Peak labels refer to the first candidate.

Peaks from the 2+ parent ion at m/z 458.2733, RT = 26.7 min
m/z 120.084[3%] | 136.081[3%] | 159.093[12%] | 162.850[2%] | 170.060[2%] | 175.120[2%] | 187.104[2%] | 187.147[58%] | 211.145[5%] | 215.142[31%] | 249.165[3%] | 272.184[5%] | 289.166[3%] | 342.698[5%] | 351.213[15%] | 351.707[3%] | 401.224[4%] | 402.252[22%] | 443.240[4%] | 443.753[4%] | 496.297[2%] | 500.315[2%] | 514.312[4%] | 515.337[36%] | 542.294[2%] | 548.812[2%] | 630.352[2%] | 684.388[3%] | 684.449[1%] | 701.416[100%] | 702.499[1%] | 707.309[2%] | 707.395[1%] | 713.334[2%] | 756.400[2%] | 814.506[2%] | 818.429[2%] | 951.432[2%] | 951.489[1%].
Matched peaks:
175.120	y1
289.166	y2
402.252	y3
515.337	y4
701.416	y5
351.213	y5++
814.506	y6
215.142	b2
401.224	b3
514.312	b4
684.388	y5-NH3
342.698	y5-NH3++
496.297	b4-H2O
187.147	a2
159.093	immonium W
Likeliest peptide: TLWLLNR, 99%
Modified residues: none
Elemental formula: C43H70N12O10
Monoisotopic mass: 914.5338 Da
Error: -1.9 ppm

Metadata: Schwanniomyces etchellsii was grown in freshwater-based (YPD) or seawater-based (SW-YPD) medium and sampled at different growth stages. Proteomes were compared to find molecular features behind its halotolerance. Cells lysed, protein cleaned on 1D SDS-PAGE gel, trypsin digestion; nanoLC C18, 45 min gradient, TripleTOF 6600plus in SWATH mode, spectral library from gel slices. Conditions of this sample: organism: Schwanniomyces etchellsii; strain: CECT 11406; material: yeast cells. Enzyme used for proteolysis: trypsin. Measured on TripleTOF 6600+.